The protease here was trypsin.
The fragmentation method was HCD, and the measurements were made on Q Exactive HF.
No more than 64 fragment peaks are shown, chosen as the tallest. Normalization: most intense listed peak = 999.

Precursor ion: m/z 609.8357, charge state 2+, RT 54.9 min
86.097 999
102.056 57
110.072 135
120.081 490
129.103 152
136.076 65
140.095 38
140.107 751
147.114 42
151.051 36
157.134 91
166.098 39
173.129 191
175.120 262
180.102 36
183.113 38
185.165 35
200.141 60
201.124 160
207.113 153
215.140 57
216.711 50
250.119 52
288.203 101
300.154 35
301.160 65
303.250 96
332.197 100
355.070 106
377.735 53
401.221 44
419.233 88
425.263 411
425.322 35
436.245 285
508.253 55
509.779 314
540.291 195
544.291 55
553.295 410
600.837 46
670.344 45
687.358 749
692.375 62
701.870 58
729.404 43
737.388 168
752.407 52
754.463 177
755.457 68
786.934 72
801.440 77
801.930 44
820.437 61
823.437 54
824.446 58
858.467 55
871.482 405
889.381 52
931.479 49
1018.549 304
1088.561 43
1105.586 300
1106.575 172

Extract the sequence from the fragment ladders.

Neutral mass 1217.657 Da (precursor m/z 609.8357, 2+).

The y series goes from the C-terminus, and its starting value is water plus a proton (19.018):
y1 175.120: +156.102 = R
y2 288.203: +113.083 = L/I
y3 425.263: +137.060 = H
y4 540.291: +115.028 = D
y5 687.358: +147.067 = F
y? 871.482: +184.124 = perhaps A + L/I (order unknown)
y? 1018.549: +147.067 = F
y? 1105.586: +87.037 = S
Step from the final y ion to the whole peptide (MH+): 113.08 = L/I

b-ion ladder, read starting at the N-terminus, from a single proton (1.007):
b2 201.124: +200.117 = perhaps L/I + S, or T + V (order unknown)
b? 931.479: +730.355 = a gap of unknown composition
End of the b ladder to MH+ - H2O: 269.17 = perhaps L/I + R (order unknown)

Result: LSF[gap 184.124]FDHLR, incomplete where a mass is shown. L = Leu or Ile.

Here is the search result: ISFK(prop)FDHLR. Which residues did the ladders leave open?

184.124: K(prop), 184.121 by calculation
Calculated mass 1217.656 Da; observed 1217.657 Da.

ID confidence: high
Matched peaks: imm L/I at 86.097 | imm H at 110.072 | imm F at 120.081 | a(2) at 173.129 | y(1) at 175.120 | b(2)-H2O at 183.113 | b(2) at 201.124 | y(2) at 288.203 | int FK(prop) at 332.197 | int SFK(prop)-H2O at 401.221 | int SFK(prop) at 419.233 | y(3) at 425.263 | y(6)++ at 436.245 | y(7)++ at 509.779 | y(4) at 540.291 | y(8)-H2O++ at 544.291 | y(8)++ at 553.295 | precursor-H2O++ at 600.837 | y(5) at 687.358 | y(6) at 871.482 | b(7) at 931.479 | y(7) at 1018.549 | y(8)-NH3 at 1088.561 | y(8) at 1105.586